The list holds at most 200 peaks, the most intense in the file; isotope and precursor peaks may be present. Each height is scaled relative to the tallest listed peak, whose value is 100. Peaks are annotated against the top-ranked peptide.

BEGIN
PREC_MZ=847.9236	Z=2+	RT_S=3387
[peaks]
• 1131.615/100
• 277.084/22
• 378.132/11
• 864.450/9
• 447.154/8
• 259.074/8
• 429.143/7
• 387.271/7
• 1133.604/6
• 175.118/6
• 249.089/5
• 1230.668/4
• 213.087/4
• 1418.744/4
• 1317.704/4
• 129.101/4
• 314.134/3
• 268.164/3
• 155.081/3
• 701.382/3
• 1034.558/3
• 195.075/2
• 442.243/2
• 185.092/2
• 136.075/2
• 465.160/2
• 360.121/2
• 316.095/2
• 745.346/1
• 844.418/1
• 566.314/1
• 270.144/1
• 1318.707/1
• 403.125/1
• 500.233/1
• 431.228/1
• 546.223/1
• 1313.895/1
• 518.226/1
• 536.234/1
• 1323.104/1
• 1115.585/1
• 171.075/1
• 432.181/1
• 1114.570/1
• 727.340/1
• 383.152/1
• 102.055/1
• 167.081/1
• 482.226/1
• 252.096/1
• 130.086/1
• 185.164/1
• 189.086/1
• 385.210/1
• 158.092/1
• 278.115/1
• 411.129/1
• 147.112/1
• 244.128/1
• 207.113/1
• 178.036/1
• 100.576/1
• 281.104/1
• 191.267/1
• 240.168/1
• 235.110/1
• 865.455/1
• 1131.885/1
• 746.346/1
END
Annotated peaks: 175.12 y1+ +R, 387.27 y3+ +VI, 701.38 y7+, 864.45 y8+ +Y, 1034.56 y10+ +GI, 1131.62 y11+ +P, 566.31 y11++, 1230.67 y12+ +V, 1317.70 y13+ +S, 1418.74 y14+ +T, 277.08 b2+ +M[Oxidation]E, 378.13 b3+ +T, 465.16 b4+ +S, 158.09 y1-NH3+, 1114.57 y11-NH3+, 213.09 b2-CH4SO+, 259.07 b2-H2O+, 314.13 b3-CH4SO+, 360.12 b3-H2O+, 447.15 b4-H2O+, 500.23 b5-CH4SO+, 546.22 b5-H2O+, 249.09 a2+, 155.08 internal PG, 171.08 internal TS-H2O, 189.09 internal TS, 268.16 internal PGI, 431.23 internal PGIY, 102.06 E immonium, 136.08 Y immonium, 865.46 y8+ iso1, 1318.71 y13+ iso1
Likeliest peptide: M[Oxidation]ETSVPGIYAAGDVIR
Match confidence: 99%
Matched intensity: 82%; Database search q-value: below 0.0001

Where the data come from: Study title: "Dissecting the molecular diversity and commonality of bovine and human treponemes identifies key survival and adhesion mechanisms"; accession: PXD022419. The sample: material: cell pellet. The proteins were cleaved with trypsin. Acquired on Q Exactive.